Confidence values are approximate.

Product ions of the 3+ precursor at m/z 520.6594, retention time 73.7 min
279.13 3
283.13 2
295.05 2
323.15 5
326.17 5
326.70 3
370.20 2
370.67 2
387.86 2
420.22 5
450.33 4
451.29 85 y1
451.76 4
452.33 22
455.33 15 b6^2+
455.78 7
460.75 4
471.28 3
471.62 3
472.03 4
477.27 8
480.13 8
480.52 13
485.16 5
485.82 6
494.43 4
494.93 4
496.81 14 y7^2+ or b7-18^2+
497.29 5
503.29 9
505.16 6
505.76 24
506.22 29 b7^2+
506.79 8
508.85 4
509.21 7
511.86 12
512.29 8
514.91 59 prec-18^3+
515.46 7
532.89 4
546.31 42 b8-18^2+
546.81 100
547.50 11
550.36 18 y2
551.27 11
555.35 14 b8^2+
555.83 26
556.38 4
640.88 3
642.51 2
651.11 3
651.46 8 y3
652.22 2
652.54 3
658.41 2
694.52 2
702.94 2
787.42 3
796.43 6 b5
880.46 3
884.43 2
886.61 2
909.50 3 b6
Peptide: [+304.2071]-TYLGGLTVK[+304.2071] (near certain)
Modifications: a TMTpro tag on the N-terminus and a TMTpro tag on K9
Mass error: -1.0 ppm
Bonds covered: 4 of 8
Protein match: Putative secreted protein (KY5_2415, A0A291Q7G2)
Species: Streptomyces formicae
Measured neutral mass: 1558.956 Da
Stretches of unproven order: T1-G5

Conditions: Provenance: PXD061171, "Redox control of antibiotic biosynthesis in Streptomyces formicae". organism=Streptomyces formicae. Experimental condition: material: whole-cell biomass; medium: SFM agar; time: 5 days growth. Digestion enzyme: trypsin. Recorded with CID fragmentation (instrument: Orbitrap Eclipse). Fragments were measured at unit resolution, so match them within 0.5 m/z.